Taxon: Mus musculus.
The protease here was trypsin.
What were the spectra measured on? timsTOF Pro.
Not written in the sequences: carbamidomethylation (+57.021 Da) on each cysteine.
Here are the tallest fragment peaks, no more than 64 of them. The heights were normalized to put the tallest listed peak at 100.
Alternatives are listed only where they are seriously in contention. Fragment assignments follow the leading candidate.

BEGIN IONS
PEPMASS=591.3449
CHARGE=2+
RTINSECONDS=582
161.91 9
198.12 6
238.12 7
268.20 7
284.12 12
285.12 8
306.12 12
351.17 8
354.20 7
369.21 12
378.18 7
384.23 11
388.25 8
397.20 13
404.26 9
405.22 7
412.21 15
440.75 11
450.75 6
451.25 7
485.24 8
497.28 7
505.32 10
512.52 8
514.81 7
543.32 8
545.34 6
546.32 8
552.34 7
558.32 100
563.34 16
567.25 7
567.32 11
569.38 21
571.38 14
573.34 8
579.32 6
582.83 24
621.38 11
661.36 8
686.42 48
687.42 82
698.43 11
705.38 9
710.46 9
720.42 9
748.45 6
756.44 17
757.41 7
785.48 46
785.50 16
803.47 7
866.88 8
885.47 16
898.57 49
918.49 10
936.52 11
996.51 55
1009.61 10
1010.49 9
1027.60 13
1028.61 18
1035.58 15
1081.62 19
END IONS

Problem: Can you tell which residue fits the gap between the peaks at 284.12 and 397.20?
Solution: Difference 113.08, in line with leucine or isoleucine (L/I) (residue mass 113.08).

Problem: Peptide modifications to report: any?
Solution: None to report.

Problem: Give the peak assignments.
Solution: y6 at 558.32, y7 +K at 686.42, y8 +V at 785.48, y9 +L at 898.57, y10 +E at 1027.60, b3 +GPE at 284.12, b4 +L at 397.20, b10 at 936.52, b11 +V at 1035.58, y10-H2O at 1009.61, b10-H2O at 918.49, a4 at 369.21, precursor-NH3 2+ at 582.83

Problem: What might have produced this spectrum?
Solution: GPELVKPGASVK (near certain)

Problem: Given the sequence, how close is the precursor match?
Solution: We calculate m/z 591.3481, so the error is -5.3 ppm.